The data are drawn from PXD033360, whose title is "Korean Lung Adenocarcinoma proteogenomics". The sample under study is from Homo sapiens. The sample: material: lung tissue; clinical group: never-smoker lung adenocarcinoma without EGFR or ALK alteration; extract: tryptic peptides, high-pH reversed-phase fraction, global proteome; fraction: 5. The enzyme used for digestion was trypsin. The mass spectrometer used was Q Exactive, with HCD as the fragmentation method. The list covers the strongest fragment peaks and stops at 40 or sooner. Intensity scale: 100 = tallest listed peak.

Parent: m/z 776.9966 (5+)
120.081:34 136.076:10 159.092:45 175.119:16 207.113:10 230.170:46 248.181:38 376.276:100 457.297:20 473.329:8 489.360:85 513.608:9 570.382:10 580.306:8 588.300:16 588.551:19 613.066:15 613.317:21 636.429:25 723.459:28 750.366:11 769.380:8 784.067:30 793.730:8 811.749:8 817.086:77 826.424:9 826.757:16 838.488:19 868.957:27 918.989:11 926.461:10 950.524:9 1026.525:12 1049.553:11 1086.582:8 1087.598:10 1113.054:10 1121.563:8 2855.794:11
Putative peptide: [TMT6plex]-AGVLAGHDNRVSC[Carbamidomethyl]LGVTDDGM[Oxidation]AVATGSWDSFLK[TMT6plex]
Confidence in the match: good
Calculated mass: 3879.9290 Da
Error: +4.5 ppm
Share of listed intensity explained: 52%
Bond coverage: 10 of 32
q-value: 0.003
Order taken from the database: A1-V3, A5-D8, N9-G15, V16-D18, D19-W28
Peak identities:
imm. F: 120.081
imm. W: 159.092
tag ion: 230.170
y1: 376.276
b3: 457.297
y2: 489.360
b4: 570.382
y3: 636.429
y4: 723.459
y5: 838.488
b15++: 868.957
b8: 950.524
b18++: 1026.525